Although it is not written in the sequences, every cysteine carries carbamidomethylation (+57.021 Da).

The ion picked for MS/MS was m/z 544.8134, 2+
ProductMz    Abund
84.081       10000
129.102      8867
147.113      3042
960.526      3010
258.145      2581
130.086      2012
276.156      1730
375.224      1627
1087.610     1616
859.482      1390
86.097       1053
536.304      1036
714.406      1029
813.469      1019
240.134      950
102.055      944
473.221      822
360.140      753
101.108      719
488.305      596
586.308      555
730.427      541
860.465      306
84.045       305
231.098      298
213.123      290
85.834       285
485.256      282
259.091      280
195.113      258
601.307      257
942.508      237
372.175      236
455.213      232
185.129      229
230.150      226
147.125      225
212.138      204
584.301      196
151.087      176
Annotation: 84.045: imm E-18, 84.081: imm K-17, 86.097: imm L/I, 101.108: a1, 102.055: imm E, 129.102: y1-18, 130.086: y1-17, 147.113: y1, 212.138: b2-18, 213.123: b2-17, 230.150: b2, 231.098: internal-TE, 258.145: y2-18, 259.091: internal-EE, 276.156: y2, 360.140: internal-TEE, 372.175: internal-EEL, 375.224: y3, 473.221: internal-TEEL, 488.305: y4, 536.304: prec-17^2, 584.301: b5-17, 714.406: b6, 730.427: y6, 813.469: b7, 859.482: y7, 942.508: b8, 960.526: y8
Interpretation: KTEELLVEK (very strong)
PTMs: none
Chemical formula: C48H85N11O17
Precursor mass error: -0.2 ppm
Share of listed intensity explained: 89%
Cleavages seen: 7 of 8
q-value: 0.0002
Termini: one end was not made by the enzyme
Stretches of unproven order: E4-L5

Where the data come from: Source species: Verticillium dahliae JR2. Sample conditions: strain: JR2; material: mycelium; medium: simulated xylem medium; time: 2 days; extract: GFP pull-down eluate. Digestion was done with trypsin. Data acquired on Q Exactive HF. Fragment peaks have been charge-reduced to 1+ wherever their charge could be determined.